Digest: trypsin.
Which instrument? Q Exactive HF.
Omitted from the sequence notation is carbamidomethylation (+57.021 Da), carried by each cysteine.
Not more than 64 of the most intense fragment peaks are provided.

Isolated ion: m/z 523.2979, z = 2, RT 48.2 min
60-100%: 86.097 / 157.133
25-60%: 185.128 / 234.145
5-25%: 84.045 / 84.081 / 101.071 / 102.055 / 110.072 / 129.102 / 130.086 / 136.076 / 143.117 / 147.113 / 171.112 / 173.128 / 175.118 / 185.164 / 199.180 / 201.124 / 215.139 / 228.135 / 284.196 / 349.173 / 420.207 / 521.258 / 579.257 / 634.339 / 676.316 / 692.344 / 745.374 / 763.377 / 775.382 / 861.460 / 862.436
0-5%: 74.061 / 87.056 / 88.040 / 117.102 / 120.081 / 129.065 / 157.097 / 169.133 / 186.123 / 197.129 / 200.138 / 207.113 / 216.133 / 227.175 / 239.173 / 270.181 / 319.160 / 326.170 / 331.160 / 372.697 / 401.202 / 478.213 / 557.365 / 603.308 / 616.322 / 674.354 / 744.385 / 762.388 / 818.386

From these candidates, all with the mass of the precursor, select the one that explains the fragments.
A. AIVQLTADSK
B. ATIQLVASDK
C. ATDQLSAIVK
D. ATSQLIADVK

Choice A, AIVQLTADSK.

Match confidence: very high
Annotated peaks: [(74.061, "imm. T"), (84.045, "imm. Q-NH3"), (84.081, "imm. K-NH3"), (86.097, "imm. L/I"), (88.040, "imm. D"), (101.071, "imm. Q"), (129.102, "y1-H2O"), (130.086, "y1-NH3"), (147.113, "y1"), (157.133, "a2"), (185.128, "b2"), (197.129, "LT-H2O internal"), (200.138, "VQ-CO internal"), (215.139, "LT internal"), (216.133, "y2-H2O"), (228.135, "VQ internal"), (234.145, "y2"), (284.196, "b3"), (331.160, "y3-H2O"), (349.173, "y3"), (372.697, "y7-H2O²⁺"), (401.202, "LTAD internal"), (420.207, "y4"), (521.258, "y5"), (616.322, "y6-H2O"), (634.339, "y6"), (744.385, "y7-H2O"), (745.374, "y7-NH3"), (762.388, "y7"), (861.460, "y8")]